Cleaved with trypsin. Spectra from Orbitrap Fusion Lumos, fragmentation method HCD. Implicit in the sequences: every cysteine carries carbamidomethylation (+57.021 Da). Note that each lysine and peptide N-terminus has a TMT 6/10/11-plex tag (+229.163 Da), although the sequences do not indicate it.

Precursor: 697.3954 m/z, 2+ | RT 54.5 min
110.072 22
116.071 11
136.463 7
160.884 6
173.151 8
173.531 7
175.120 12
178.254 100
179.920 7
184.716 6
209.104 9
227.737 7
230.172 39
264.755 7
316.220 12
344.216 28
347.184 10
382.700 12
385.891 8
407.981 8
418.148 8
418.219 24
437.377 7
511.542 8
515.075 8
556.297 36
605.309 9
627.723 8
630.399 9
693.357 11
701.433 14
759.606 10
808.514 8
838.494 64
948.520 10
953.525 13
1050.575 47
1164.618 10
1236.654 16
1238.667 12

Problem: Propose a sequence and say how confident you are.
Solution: NPN(deam)HAAIAVTR (prob. 0.99)

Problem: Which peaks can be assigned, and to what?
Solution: y(1) (175.120), y(6) (630.399), y(7) (701.433), y(8) (838.494), y(9) (953.525), y(10) (1050.575), b(1) (344.216), b(3) (556.297), b(4) (693.357), b(5) 2+ (382.700), b(6) 2+ (418.219), b(7) (948.520), a(1) (316.220), internal HA (209.104), internal PN(deam)HAAI (605.309), immonium H (110.072), cleaved tag (230.172)

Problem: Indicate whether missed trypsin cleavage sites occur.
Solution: None.

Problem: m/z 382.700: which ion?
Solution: The peak at m/z 382.700 comes from b(5) 2+, that is, the first 5 residues (NPNHA), charge 2+.